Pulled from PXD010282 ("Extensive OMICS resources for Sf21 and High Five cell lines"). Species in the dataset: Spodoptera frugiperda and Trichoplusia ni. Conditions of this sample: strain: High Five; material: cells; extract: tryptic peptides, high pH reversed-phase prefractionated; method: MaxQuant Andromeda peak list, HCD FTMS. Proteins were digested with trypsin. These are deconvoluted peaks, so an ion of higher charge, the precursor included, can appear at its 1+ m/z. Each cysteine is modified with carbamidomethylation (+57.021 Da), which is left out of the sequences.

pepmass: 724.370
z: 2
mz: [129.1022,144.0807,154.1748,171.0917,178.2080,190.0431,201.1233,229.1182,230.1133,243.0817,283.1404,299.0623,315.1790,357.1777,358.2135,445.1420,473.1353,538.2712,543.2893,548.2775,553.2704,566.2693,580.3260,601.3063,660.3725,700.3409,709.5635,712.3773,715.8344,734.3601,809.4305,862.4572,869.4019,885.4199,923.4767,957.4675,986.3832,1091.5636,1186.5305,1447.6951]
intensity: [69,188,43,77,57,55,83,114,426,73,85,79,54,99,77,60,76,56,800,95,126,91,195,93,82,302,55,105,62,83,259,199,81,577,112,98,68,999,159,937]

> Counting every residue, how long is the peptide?
Residues: 14.

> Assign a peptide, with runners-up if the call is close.
VEQPAGGPPAWKPN, very high

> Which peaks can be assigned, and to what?
230.1133 (y2); 712.3773 (y6); 809.4305 (y7); 923.4767 (y9); 1091.5636 (y11); 229.1182 (b2); 357.1777 (b3); 601.3063 (b12-NH3(2+)); 201.1233 (a2); 283.1404 (int PAGG); 580.3260 (int PPAWK)

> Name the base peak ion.
What appears at m/z 1091.5636 is y11, namely the last 11 residues (PAGGPPAWKPN), charge 1+.

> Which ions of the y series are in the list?
y2, y6, y7, y9 and y11.